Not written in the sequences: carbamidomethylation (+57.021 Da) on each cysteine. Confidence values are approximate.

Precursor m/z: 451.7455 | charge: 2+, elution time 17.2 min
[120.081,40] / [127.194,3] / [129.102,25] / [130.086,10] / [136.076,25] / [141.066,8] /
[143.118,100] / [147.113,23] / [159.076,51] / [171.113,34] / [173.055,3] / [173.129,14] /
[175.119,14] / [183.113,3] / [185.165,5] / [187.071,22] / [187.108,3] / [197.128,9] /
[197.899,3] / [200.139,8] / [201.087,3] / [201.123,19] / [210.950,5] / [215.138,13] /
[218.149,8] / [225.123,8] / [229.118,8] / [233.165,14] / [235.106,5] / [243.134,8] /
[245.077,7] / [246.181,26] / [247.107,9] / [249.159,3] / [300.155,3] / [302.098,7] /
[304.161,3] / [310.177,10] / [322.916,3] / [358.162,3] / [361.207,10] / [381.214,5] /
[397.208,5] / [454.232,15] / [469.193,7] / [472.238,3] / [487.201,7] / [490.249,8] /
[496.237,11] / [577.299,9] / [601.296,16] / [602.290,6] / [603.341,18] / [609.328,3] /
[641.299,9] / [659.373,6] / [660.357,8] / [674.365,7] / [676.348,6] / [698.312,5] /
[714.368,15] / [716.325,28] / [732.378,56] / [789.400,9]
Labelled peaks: y1 +K = 147.113 | y2 +V = 246.181 | y3 +D = 361.207 | y4 +E = 490.249 | y6 +EL = 732.378 | b2 +AV = 171.113 | b3 +E = 300.155 | y1-H2O = 129.102 | y1-NH3 = 130.086 | y4-H2O = 472.238 | y6-H2O = 714.368 | a2 = 143.118 | internal LED = 358.162 | internal ELED = 487.201
Best hit: AVELEDVK
P(correct): 0.99
Precursor error: +0.9 ppm; Share of listed intensity explained: 38%; Bond coverage: 6 of 7; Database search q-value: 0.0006; Species: Stylophora pistillata; Precursor neutral mass: 901.476 Da

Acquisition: The sample originates from Stylophora pistillata. Protease used: trypsin. Fragmentation type: HCD.